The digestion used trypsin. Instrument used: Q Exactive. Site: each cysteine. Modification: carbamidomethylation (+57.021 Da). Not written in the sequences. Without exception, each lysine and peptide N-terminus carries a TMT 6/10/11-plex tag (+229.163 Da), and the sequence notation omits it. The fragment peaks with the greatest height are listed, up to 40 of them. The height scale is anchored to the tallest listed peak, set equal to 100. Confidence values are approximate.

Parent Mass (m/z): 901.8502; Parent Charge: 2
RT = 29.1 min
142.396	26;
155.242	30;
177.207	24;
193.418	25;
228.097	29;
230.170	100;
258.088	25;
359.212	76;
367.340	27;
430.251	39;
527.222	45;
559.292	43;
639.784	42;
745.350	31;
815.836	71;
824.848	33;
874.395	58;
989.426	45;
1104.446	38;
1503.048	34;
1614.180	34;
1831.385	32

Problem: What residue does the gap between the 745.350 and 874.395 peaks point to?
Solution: The gap amounts to 129.045; the matching residue is glutamate (E) at residue mass 129.043.

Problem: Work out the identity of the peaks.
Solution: b1 +E (359.21); b2 +A (430.25); b3 +E (559.29); b5 +EG (745.35); b6 +E (874.40); b7 +D (989.43); b8 +D (1104.45); whole tag (230.17)

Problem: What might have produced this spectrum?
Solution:
* EAEEGEDDRDS[Phospho]ANG (confident, 99%)

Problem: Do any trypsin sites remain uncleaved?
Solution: Missed sites: 1, after R9.

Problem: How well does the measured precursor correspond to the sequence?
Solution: Error +0.9 ppm vs. calculated m/z 901.8494.

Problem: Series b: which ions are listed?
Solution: b1, b2, b3, b5, b6, b7 and b8.